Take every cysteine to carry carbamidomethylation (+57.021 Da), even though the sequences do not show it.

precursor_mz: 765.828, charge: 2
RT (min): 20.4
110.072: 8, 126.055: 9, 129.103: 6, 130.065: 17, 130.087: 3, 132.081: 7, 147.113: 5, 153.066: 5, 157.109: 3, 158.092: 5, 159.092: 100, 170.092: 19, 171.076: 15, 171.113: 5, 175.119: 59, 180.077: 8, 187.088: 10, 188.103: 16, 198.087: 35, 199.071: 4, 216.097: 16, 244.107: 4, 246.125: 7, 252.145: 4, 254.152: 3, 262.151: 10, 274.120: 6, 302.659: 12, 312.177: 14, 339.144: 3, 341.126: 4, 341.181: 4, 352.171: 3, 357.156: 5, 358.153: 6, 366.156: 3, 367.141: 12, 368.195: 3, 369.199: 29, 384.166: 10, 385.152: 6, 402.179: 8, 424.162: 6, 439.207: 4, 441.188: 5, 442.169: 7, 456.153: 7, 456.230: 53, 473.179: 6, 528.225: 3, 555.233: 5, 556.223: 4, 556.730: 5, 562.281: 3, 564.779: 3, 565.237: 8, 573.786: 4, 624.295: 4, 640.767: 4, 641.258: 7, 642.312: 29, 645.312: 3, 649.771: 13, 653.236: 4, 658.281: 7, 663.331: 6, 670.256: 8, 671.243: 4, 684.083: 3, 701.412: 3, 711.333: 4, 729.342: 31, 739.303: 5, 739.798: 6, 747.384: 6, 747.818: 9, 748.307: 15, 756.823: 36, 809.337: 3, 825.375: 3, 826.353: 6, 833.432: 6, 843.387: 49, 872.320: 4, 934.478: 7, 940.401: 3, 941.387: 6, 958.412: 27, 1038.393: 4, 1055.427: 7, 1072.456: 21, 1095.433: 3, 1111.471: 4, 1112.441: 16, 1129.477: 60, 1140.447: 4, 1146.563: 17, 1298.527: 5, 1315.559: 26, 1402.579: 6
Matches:
1. QSWGNDNSWSGHR - 99%
Mods: none
Elemental formula: C64H87N23O22
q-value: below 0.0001
Protein's organism: Echinococcus multilocularis
Order not fixed by the main ion series: none
Identified fragments:
| m/z | ion |
|---|---|
| 110.072 | imm H |
| 157.109 | y1-H2O |
| 158.092 | y1-NH3 |
| 159.092 | imm W |
| 175.119 | y1 |
| 188.103 | a2 |
| 198.087 | b2-H2O |
| 199.071 | b2-NH3 |
| 216.097 | b2 |
| 244.107 | internal WG |
| 246.125 | internal SW-CO |
| 274.120 | internal SW |
| 312.177 | y2 |
| 352.171 | y3-NH3 |
| 358.153 | internal WGN |
| 369.199 | y3 |
| 384.166 | b3-H2O |
| 385.152 | b3-NH3 |
| 402.179 | b3 |
| 439.207 | y4-NH3 |
| 441.188 | b4-H2O |
| 442.169 | b4-NH3 |
| 456.230 | y4 |
| 473.179 | internal WGND |
| 555.233 | b5-H2O |
| 556.730 | y10-NH3(2+) |
| 565.237 | y10(2+) |
| 624.295 | y5-H2O |
| 642.312 | y5 |
| 649.771 | y11-NH3(2+) |
| 658.281 | y11(2+) |
| 670.256 | b6-H2O |
| 671.243 | b6-NH3 |
| 711.333 | y6-H2O |
| 729.342 | y6 |
| 756.823 | p-H2O(2+) |
| 825.375 | y7-H2O |
| 826.353 | y7-NH3 |
| 843.387 | y7 |
| 872.320 | b8-NH3 |
| 940.401 | y8-H2O |
| 941.387 | y8-NH3 |
| 958.412 | y8 |
| 1055.427 | y9-NH3 |
| 1072.456 | y9 |
| 1111.471 | y10-H2O |
| 1112.441 | y10-NH3 |
| 1129.477 | y10 |
| 1298.527 | y11-NH3 |
| 1315.559 | y11 |
| 1402.579 | y12 |
Looks chimeric with: LGTNPDTGLTSEQAK/2 at m/z 766.38, with y1 147.113, b2 171.113, y5 562.281, y6 663.331, y8 833.432, y9 934.478, y11 1146.563

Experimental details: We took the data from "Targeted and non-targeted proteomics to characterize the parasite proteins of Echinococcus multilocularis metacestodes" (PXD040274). Species: Echinococcus multilocularis. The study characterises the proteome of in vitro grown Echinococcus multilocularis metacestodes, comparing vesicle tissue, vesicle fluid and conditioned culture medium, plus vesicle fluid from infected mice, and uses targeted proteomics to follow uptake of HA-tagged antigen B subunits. Sample details: material: metacestode vesicle tissue; method: nanoLC C18, Q Exactive, data-dependent label-free. Enzymatic digestion was performed using trypsin. MS2 fragmentation method: HCD.